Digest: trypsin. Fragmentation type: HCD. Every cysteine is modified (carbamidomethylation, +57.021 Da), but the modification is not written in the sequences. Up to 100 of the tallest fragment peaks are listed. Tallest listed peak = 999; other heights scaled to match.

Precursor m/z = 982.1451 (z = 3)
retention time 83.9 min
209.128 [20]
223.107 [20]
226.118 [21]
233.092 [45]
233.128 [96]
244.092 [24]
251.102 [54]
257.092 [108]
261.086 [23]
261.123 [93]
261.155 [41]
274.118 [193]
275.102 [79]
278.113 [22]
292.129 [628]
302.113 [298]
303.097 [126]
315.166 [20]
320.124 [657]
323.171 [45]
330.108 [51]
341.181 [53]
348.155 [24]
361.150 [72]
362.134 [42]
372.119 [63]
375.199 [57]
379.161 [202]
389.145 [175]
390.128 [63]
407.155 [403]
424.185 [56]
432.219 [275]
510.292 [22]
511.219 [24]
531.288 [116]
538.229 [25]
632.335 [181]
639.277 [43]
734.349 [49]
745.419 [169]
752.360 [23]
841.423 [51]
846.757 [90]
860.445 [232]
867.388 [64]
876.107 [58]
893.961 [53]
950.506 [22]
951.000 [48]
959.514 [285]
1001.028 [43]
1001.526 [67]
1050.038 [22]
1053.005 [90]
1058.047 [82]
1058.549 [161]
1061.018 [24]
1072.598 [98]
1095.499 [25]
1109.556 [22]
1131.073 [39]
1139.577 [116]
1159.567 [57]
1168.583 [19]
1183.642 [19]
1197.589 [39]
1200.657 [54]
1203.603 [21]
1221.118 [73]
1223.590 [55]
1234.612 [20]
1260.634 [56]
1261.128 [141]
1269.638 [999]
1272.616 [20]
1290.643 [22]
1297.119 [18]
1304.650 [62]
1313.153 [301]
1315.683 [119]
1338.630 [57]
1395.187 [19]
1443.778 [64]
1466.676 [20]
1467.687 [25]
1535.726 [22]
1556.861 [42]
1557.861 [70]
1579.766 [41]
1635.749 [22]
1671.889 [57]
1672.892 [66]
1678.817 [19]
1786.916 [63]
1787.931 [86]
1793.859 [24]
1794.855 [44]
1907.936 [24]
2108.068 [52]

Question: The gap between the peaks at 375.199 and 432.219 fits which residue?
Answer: Here the gap is 57.020, a match for glycine (G) with its residue mass of 57.021.

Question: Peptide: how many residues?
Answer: Residue count: 25.

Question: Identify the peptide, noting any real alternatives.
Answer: (ac)-NYSPYYNTIDDLKDQIVDLTVGNNK [very strong, 99%]

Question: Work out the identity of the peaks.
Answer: {"YS-CO internal": 223.107, "YS-H2O internal": 233.092, "PY-CO internal": 233.128, "DQ internal": 244.092, "YS internal": 251.102, "PY internal": 261.123, "y2": 261.155, "YN internal": 278.113, "a2": 292.129, "b2-H2O": 302.113, "b2-NH3": 303.097, "b2": 320.124, "YSP internal": 348.155, "y3": 375.199, "a3": 379.161, "b3-H2O": 389.145, "b3-NH3": 390.128, "b3": 407.155, "PYY internal": 424.185, "y4": 432.219, "YSPY internal": 511.219, "y5": 531.288, "PYYN internal": 538.229, "y6": 632.335, "PYYNT internal": 639.277, "y7": 745.419, "PYYNTI internal": 752.360, "y22^3": 846.757, "y8": 860.445, "y16^2": 893.961, "y17^2": 950.506, "y17^2 isotope": 951.000, "y9": 959.514, "y18^2": 1001.028, "y18^2 isotope": 1001.526, "y19^2": 1058.047, "y19^2 isotope": 1058.549, "y10": 1072.598, "y20-NH3^2": 1131.073, "y20^2": 1139.577, "y11": 1200.657, "y21^2": 1221.118, "y22-H2O^2": 1260.634, "y22-NH3^2": 1261.128, "y22^2": 1269.638, "y23-NH3^2": 1304.650, "y23^2": 1313.153, "y12": 1315.683, "y13": 1443.778, "y14": 1556.861, "y14 isotope": 1557.861, "y15": 1671.889, "y15 isotope": 1672.892, "y16": 1786.916, "y16 isotope": 1787.931}